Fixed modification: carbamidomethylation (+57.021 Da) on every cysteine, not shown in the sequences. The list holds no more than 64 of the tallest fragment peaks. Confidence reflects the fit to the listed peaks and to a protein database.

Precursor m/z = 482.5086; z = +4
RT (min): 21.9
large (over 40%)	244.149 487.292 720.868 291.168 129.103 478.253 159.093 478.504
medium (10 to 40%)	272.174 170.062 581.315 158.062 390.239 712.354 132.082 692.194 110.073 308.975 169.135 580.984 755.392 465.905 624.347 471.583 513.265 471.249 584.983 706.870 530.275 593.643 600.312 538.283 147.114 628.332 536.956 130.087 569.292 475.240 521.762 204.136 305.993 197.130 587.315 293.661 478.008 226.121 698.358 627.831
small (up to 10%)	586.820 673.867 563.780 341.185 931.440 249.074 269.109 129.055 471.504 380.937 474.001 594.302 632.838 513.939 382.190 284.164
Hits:
#1 WKRDSSGNKIMHPVSGK (prob. 99%)
Modified residues: none | Chemical formula: C83H135N27O24S | Precursor error: +8.2 ppm | Intensity explained: 66% | Cleavages seen: 12 of 16 | From protein: ADP-ribose pyrophosphatase, mitochondrial (NUDT9, Q9BW91) | Position in protein: 178-194 | Measured neutral mass: 1926.005 Da | Stretches of unproven order: R3-D4, S5-N8
Ion assignments: y1 (147.114), y2 (204.136), y3 (291.168), y4 (390.239), y5 (487.292), y5 2+ (244.149), y6 (624.347), y7 (755.392), y15 3+ (538.283), y16 3+ (580.984), b4 2+ (293.661), b8 (931.440), b9 2+ (530.275), b10 2+ (586.820), b12 2+ (720.868), b13 3+ (513.265), b16 3+ (594.302), y1-H2O (129.103), y1-NH3 (130.087), b4-NH3 (569.292), b9-NH3 2+ (521.762), b12-NH3 2+ (712.354), parent-H2O 4+ (478.008), parent-NH3 4+ (478.253), int PV-CO (169.135), int PV (197.130), int MH (269.109), int PVS (284.164), int PVSG (341.185), Imm-H (110.073), Imm-W (159.093), parent-NH3 4+ isotope (478.504), y16 3+ isotope (581.315)

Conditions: Origin (species): Homo sapiens. Peptides were produced with trypsin as the protease. Ions fragmented via HCD.